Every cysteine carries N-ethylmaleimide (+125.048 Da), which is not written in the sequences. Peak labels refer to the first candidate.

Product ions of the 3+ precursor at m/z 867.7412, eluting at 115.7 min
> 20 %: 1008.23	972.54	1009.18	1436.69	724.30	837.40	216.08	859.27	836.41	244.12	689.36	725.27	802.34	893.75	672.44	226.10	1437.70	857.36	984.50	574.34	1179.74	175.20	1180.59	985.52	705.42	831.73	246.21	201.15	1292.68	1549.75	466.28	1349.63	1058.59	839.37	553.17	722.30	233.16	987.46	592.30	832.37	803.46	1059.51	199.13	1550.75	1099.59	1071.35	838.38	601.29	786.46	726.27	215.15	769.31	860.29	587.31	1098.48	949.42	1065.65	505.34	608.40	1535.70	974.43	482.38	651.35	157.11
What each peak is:
175.20  y1+ +R
608.40  y5+
722.30  y6+ +N
859.27  y7+ +H
972.54  y8+ +L
1349.63  y11+ +DYV
1436.69  y12+ +S
1549.75  y13+ +L
831.73  y14++ +L
1008.23  y18++
672.44  y18+++
1065.65  y19++ +D
1179.74  y20++ +C
244.12  b2+ +NE
587.31  b4+ +CD
1098.48  b19++
157.11  y1-H2O+
226.10  b2-H2O+
216.08  a2+
860.29  y7+ isotope
1437.70  y12+ isotope
1550.75  y13+ isotope
Top candidate: NECDPALALLSDYVLHNSNTMR
Match confidence: near certain, 99%
Modifications: only the fixed ones
Molecular formula: C110H173N31O38S2
Explained intensity: 39%
Bonds covered: 13 of 21
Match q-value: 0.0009

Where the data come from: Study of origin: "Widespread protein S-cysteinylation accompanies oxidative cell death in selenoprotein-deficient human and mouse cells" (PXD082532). The study's record names Homo sapiens and Mus musculus. Sample details: extract: in-gel tryptic digest. Proteins were proteolysed with trypsin. MS/MS on Orbitrap Fusion Lumos, fragmentation by HCD. Fragment tolerance: 0.5 m/z.